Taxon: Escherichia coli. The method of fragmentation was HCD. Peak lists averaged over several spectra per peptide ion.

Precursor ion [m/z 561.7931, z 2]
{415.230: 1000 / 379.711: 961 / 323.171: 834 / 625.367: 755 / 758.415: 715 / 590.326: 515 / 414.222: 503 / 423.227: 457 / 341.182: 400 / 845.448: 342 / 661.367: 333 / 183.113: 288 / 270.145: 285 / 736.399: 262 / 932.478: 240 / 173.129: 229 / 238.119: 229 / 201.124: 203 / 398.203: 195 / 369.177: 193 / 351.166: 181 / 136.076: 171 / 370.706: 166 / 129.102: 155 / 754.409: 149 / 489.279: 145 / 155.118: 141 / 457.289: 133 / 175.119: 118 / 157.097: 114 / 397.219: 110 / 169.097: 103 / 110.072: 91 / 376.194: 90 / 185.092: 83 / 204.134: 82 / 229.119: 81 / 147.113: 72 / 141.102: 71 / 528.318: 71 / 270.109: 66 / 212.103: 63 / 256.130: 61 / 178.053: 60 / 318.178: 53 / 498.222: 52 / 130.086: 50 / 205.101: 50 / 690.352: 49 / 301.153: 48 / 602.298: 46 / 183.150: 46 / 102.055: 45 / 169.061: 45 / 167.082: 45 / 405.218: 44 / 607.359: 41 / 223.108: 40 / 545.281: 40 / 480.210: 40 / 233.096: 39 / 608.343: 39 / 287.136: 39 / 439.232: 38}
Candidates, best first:
* E[-18.0106]GTVEPLPNGK (0.99)
Mods: cyclisation to pyroglutamate on E1 | Share of listed intensity explained: 33% | Bond coverage: 9 of 10 | Source protein: Ferrichrome outer membrane transporter/phage receptor (fhuA, P06971) | Position in protein: 283-293 | Residues the ladder does not order: E1-G2
Marked peaks: 147.113 (y1), 204.134 (y2), 318.178 (y3), 415.230 (y4), 528.318 (y5), 625.367 (y6), 754.409 (y7), 169.061 (b2), 270.109 (b3), 369.177 (b4), 498.222 (b5), 129.102 (y1-H2O), 130.086 (y1-NH3), 301.153 (y3-NH3), 397.219 (y4-H2O), 398.203 (y4-NH3), 608.343 (y6-NH3), 736.399 (y7-H2O), 351.166 (b4-H2O), 480.210 (b5-H2O), 690.352 (b7-H2O), 341.182 (a4), 102.055 (immonium E)